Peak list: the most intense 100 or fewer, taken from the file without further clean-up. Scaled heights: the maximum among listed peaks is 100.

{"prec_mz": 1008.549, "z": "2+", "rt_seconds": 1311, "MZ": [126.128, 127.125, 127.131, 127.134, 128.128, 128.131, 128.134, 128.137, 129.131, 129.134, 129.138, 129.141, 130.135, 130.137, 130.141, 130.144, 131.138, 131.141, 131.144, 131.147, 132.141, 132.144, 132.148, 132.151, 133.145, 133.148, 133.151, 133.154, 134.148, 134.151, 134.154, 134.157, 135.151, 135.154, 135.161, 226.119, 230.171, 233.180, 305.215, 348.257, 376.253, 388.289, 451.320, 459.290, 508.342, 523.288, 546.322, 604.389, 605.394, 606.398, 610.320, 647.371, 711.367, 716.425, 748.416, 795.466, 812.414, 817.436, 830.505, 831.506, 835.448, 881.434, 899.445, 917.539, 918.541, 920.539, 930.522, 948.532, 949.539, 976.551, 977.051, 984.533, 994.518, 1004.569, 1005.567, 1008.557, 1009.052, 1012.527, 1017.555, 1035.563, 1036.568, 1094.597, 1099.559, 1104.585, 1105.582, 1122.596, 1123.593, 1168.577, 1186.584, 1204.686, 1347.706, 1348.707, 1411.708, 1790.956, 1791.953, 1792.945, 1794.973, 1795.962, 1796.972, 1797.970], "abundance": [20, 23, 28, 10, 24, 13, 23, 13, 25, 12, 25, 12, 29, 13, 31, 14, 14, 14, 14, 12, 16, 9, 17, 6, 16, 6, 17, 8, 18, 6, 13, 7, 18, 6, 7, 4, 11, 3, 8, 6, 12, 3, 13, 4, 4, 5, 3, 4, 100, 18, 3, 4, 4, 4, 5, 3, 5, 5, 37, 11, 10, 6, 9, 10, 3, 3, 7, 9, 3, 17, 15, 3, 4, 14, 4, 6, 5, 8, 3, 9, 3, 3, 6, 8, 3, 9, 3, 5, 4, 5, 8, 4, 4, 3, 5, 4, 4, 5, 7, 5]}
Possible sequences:
1) [TMTpro]-AM[Oxidation]STTSISSPQPGK[TMTpro] - 0.99
Bonds covered: 12 of 13 | Protein match: Drebrin-like protein (DBNL, Q9UJU6) | Position in protein: 267-280 | Observed mass: 2015.083 Da | Stretches of unproven order: P10-Q11
Explained peaks:
* 605.394 = y3
* 830.505 = y5
* 130.141 = tag reporter
* 130.135 = tag reporter
* 127.131 = tag reporter
* 129.138 = tag reporter
* 129.131 = tag reporter
* 128.128 = tag reporter
* 127.125 = tag reporter
* 128.134 = tag reporter
* 126.128 = tag reporter
* 134.148 = tag reporter
* 135.151 = tag reporter
* 606.398 = y3 iso1
* 976.551 = parent-64(2+)
* 132.148 = tag reporter
* 133.151 = tag reporter
* 132.141 = tag reporter
* 133.145 = tag reporter
* 977.051 = parent-64(2+) iso1
* 131.144 = tag reporter
* 131.138 = tag reporter
* 130.144 = tag reporter
* 1004.569 = y7
* 131.141 = tag reporter
* 451.320 = y1
* 128.131 = tag reporter
* 130.137 = tag reporter
* 128.137 = tag reporter
* 134.154 = tag reporter
* 129.141 = tag reporter
* 376.253 = b1
* 129.134 = tag reporter
* 131.147 = tag reporter
* 831.506 = y5 iso1
* 917.539 = y6
* 127.134 = tag reporter
* 835.448 = b6-64
* 948.532 = b7-64
* 1035.563 = b8-64
* 899.445 = b6
* 132.144 = tag reporter
* 1122.596 = b9-64
* 305.215 = tag ion
* 1347.706 = b11-64
* 133.154 = tag reporter
* 1012.527 = b7
* 135.161 = tag reporter
* 134.157 = tag reporter
* 134.151 = tag reporter
* 133.148 = tag reporter
* 1008.557 = parent(2+)
* 135.154 = tag reporter
* 348.257 = a1
* 132.151 = tag reporter
* 881.434 = b6-18
* 1099.559 = b8
* 1204.686 = y9
* 1009.052 = parent(2+) iso1
* 812.414 = b5
* 1168.577 = b9-18
* 748.416 = b5-64
* 523.288 = b2
* 1005.567 = y7 iso1
* 1186.584 = b9
* 1411.708 = b11
* 647.371 = b4-64
* 716.425 = y4-17
* 711.367 = b4
* 226.119 = int(PQ)
* 459.290 = b2-64
* 508.342 = y2
* 1348.707 = b11-64 iso1
* 994.518 = b7-18
* 546.322 = b3-64
* 984.533 = a7
* 1123.593 = b9-64 iso1
* 610.320 = b3
* 1036.568 = b8-64 iso1
* 949.539 = b7-64 iso1
* 918.541 = y6 iso1

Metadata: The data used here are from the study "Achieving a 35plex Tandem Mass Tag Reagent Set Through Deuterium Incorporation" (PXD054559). In terms of species, the sample is from Homo sapiens. Digested with trypsin. The experiment used HCD for fragmentation.